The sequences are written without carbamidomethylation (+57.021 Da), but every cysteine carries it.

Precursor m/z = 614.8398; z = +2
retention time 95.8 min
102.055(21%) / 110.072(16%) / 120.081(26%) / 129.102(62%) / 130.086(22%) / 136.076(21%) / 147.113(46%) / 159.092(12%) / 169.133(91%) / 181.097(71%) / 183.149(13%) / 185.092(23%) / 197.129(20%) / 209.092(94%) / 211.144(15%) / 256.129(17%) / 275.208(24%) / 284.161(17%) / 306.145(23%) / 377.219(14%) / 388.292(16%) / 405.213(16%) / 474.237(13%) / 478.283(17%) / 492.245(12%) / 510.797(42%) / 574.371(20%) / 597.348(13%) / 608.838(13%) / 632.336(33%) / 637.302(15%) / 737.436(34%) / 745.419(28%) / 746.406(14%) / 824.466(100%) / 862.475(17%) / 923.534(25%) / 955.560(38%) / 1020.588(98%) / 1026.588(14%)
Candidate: (pyro)-QPPVSYWLKK - 99%
Formula: C61H89N13O14
Monoisotopic mass: 1227.6652 Da
Precursor error: -0.1 ppm
Matched intensity: 74%
Residues whose order the peaks leave open: Q1-P2
Fragment matches: 824.466 is y6, 1020.588 is y8, 209.092 is b2, 169.133 is internal-PV-CO, 181.097 is a2, 129.102 is y1-H2O, 147.113 is y1, 510.797 is y8++, 737.436 is y5, 923.534 is y7, 275.208 is y2, 306.145 is b3, 130.086 is y1-NH3, 136.076 is imm. Y, 197.129 is internal-PV, 574.371 is y4, 284.161 is internal-PVS, 388.292 is y3, 405.213 is b4, 637.302 is b6-H2O, 377.219 is a4, 474.237 is b5-H2O, 159.092 is imm. W, 492.245 is b5

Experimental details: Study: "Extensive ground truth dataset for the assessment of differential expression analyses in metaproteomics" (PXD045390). Cleavage enzyme: trypsin. Measured on Orbitrap Exploris 480 (HCD).